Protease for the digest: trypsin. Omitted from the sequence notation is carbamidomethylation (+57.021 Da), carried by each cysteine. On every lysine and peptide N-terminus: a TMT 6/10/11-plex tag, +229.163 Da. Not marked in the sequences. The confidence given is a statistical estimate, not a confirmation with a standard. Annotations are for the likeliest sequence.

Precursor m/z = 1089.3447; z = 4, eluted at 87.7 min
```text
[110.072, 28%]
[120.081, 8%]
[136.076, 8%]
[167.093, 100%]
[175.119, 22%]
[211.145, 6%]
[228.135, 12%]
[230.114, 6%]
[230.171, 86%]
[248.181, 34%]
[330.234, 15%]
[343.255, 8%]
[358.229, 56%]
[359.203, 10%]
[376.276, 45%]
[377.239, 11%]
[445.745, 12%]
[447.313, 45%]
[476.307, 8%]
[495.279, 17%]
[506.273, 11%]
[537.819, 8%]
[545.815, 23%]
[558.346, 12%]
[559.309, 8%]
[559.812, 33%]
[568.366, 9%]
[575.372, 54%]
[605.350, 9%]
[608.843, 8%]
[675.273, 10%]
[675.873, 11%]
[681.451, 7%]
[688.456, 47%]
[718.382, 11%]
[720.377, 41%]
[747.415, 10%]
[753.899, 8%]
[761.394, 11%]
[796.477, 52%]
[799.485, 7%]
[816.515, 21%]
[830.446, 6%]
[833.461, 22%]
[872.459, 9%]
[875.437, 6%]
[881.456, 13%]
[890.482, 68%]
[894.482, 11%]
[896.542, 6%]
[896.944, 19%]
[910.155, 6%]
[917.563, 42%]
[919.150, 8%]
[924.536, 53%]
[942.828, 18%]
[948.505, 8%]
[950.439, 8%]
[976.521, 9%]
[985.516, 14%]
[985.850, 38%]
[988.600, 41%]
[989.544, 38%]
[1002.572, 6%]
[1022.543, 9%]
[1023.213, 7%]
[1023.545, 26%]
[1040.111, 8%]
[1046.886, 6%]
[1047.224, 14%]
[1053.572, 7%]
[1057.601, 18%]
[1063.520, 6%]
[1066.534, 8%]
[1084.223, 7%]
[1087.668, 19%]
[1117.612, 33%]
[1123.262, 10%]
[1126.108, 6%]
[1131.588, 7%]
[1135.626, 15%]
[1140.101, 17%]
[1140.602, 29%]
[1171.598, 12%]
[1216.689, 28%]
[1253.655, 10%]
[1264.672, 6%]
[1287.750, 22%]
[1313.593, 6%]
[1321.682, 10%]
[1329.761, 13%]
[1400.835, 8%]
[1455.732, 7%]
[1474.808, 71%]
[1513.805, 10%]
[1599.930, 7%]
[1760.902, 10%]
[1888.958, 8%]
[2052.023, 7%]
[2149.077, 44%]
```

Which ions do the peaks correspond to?
110.072 -> H immonium | 120.081 -> F immonium | 228.135 -> int. VQ | 230.114 -> int. TQ | 230.171 -> intact tag | 376.276 -> y_1 | 377.239 -> b_1 | 447.313 -> y_2 | 476.307 -> b_2 | 558.346 -> y_3-NH3 | 575.372 -> y_3 | 605.350 -> b_3 | 688.456 -> y_4 | 720.377 -> b_4 | 799.485 -> y_5-NH3 | 816.515 -> y_5 | 833.461 -> b_5 | 881.456 -> b_20+++ | 890.482 -> b_6 | 917.563 -> y_6 | 919.150 -> b_21+++ | 942.828 -> b_22+++ | 985.516 -> b_23+++ | 985.850 -> b_23+++ isotope | 988.600 -> y_7 | 989.544 -> b_7 | 1023.213 -> b_24+++ | 1046.886 -> b_25+++ | 1047.224 -> b_25+++ isotope | 1087.668 -> y_8 | 1117.612 -> b_8 | 1131.588 -> b_17-NH3++ | 1140.101 -> b_17++ | 1140.602 -> b_17++ isotope | 1216.689 -> b_9 | 1287.750 -> y_10 | 1321.682 -> b_20++ | 1329.761 -> b_10 | 1400.835 -> y_11 | 1599.930 -> y_13

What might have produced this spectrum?
FVEDLGVQVIGGCCGTKPEHIAQLAEVATQLQAK - near certain, 99%

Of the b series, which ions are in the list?
b1, b2, b3, b4, b5, b6, b7, b8, b9, b10, b17, b20, b21, b22, b23, b24 and b25.

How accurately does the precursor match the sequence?
With a calculated m/z of 1089.3431, the error comes to +1.5 ppm.

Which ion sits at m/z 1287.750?
That's y_10 at m/z 1287.750, in other words the last 10 residues (AEVATQLQAK), charge 1+.

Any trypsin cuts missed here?
Zero missed sites.